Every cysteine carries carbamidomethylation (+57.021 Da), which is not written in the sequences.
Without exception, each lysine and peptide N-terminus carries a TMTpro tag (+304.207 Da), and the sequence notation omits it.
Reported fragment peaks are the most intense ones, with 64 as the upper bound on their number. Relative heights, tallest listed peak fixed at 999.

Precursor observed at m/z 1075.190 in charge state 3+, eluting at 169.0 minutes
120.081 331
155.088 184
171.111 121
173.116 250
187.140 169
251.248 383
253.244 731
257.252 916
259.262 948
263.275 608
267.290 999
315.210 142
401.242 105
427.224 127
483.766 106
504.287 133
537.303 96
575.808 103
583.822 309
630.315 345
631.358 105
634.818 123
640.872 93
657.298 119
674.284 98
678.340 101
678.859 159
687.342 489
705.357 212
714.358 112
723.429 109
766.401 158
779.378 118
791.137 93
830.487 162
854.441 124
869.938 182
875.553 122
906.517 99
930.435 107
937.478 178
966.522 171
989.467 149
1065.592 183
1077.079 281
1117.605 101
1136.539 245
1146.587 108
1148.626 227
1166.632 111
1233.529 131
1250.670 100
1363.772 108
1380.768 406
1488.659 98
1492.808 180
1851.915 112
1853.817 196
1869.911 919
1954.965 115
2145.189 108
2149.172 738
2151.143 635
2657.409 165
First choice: TMTQSLVTLTEDNMAFFSSQGPGETAR
Match confidence: 0.90
Alternative assignments: n/a
Mods: only the fixed ones | Elemental formula: C131[13C]7H220N34[15N]2O48S2 | Theoretical neutral mass: 3222.5498 Da | Explained intensity: 27% | Bonds covered: 11 of 26 | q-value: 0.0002 | Order taken from the database: T1-M2, T3-Q4, S5-L6, L9-T10, E11-M14, A15-F16, S18-Q20, P22-R27
Ion assignments: 630.315 y6, 687.342 y7 +G, 989.467 y10 +SSQ, 1136.539 y11 +F, 537.303 b2 +TM, 766.401 b4 +TQ, 966.522 b6 +SL, 1065.592 b7 +V, 1166.632 b8 +T, 1380.768 b10 +LT, 1869.911 b14, 1148.626 b8-H2O, 1363.772 b10-NH3, 1492.808 b11-NH3, 1851.915 b14-H2O, 120.081 immonium F

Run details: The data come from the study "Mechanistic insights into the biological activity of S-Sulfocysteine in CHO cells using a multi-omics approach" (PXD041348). The sample material stems from Cricetulus griseus. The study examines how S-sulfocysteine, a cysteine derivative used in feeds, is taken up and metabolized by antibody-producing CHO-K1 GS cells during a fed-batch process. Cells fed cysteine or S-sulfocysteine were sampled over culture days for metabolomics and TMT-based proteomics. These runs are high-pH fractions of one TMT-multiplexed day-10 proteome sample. Cell pellets lysed in RIPA, reduced/alkylated, on-bead trypsin digestion (KingFisher), TMTpro 16plex labeling, mixed, high-pH reversed-phase fractionation; nanoLC on Aurora C18 column with timsTOF Pro in DDA-PASEF positive mode. Experimental condition: run type: fraction series; strain: CHO-K1 GS; material: cells; extract: tryptic peptides, high pH reversed-phase fraction; fraction: fraction 3. The peptides result from digestion with trypsin. Acquisition was done on timsTOF Pro.